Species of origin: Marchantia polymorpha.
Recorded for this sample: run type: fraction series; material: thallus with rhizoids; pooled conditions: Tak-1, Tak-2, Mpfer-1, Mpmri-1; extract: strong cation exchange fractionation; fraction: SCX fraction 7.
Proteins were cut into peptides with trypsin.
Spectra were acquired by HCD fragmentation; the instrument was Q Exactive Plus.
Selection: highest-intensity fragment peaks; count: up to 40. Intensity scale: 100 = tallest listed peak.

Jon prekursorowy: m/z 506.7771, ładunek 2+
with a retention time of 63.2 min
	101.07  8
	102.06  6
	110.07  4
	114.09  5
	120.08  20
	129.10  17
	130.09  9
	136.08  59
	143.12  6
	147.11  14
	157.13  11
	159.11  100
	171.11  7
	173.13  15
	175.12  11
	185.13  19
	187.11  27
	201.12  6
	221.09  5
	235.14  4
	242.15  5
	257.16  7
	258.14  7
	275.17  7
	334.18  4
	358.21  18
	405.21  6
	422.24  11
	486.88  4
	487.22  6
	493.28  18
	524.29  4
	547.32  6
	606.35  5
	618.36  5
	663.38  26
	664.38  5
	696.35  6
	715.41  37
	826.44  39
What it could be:
1. SVYGIAFQK (confident)
Modified residues: none
Elemental formula: C48H73N11O13
Error: +0.7 ppm
Measured neutral mass: 1011.540 Da
Order not fixed by the main ion series: S1-V2
Peak assignments:
	101.07  8 imm(Q)
	102.06  6 unassigned
	110.07  4 unassigned
	114.09  5 unassigned
	120.08  20 imm(F)
	129.10  17 y1-H2O+
	130.09  9 y1-NH3+
	136.08  59 imm(Y)
	143.12  6 int(GI-CO)
	147.11  14 y1+
	157.13  11 int(IA-CO)
	159.11  100 a2+
	171.11  7 int(GI)
	173.13  15 unassigned
	175.12  11 unassigned
	185.13  19 int(IA)
	187.11  27 b2+
	201.12  6 unassigned
	221.09  5 int(YG)
	235.14  4 unassigned
	242.15  5 int(GIA)
	257.16  7 y2-H2O+
	258.14  7 y2-NH3+
	275.17  7 y2+
	334.18  4 int(YGI)
	358.21  18 unassigned
	405.21  6 y3-NH3+
	422.24  11 y3+
	486.88  4 unassigned
	487.22  6 unassigned
	493.28  18 y4+
	524.29  4 unassigned
	547.32  6 unassigned
	606.35  5 y5+
	618.36  5 unassigned
	663.38  26 y6+
	664.38  5 unassigned
	696.35  6 unassigned
	715.41  37 unassigned
	826.44  39 y7+